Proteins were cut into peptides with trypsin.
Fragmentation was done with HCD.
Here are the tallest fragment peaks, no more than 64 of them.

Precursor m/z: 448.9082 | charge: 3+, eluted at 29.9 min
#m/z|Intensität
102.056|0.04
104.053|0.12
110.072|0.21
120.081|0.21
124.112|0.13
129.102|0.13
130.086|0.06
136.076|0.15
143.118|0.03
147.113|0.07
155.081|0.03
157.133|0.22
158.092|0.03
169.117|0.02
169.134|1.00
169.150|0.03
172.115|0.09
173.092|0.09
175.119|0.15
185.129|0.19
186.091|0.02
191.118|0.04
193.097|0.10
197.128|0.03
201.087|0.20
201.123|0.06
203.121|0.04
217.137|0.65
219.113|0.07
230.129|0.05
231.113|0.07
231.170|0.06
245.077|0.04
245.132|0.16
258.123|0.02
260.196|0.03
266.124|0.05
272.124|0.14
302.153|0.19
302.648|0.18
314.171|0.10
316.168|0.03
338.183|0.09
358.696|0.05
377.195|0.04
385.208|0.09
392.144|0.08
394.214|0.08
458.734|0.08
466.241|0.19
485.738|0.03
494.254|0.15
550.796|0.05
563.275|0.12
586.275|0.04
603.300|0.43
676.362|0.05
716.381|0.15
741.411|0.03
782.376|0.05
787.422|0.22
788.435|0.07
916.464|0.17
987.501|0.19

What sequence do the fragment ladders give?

The precursor at m/z 448.9082 with charge 3+ has a neutral mass of 1343.703 Da.

y series read C-terminus first; origin at water plus a proton (19.018):
y1 175.119: +156.101 = R
y2 338.183: +163.064 = Y
y3 466.241: +128.058 = Q
y4 603.300: +137.059 = H
y5 716.381: +113.081 = L/I
y6 787.422: +71.041 = A
y7 916.464: +129.042 = E
y8 987.501: +71.037 = A
From the last y ion to the whole peptide (MH+): 357.21 = a stretch of undetermined residues

Sequence with mass gaps: [357.21 Da]AEALHQYR. Read L as L or I.

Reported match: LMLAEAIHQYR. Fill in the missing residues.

- LML: calculated 357.209, observed 357.21
The peptide's calculated mass is 1343.702 Da.

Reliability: 99%
Peak labels: {"y1": 175.119, "y2": 338.183, "y3": 466.241, "y4": 603.300, "y4++": 302.153, "y5": 716.381, "y5++": 358.696, "y6": 787.422, "y6++": 394.214, "y7": 916.464, "y7++": 458.734, "y8": 987.501, "y8++": 494.254, "y9++": 550.796, "b2": 245.132, "y1-NH3": 158.092, "y4-NH3": 586.275, "y8-NH3++": 485.738, "a2": 217.137, "int. LA-CO": 157.133, "int. AE-CO": 173.092, "int. LA": 185.129, "int. AE": 201.087, "int. HQ": 266.124, "int. AEA": 272.124, "int. LAE": 314.171, "int. MLA": 316.168, "int. LAEA": 385.208, "imm(E)": 102.056, "imm(M)": 104.053, "imm(H)": 110.072, "imm(Y)": 136.076}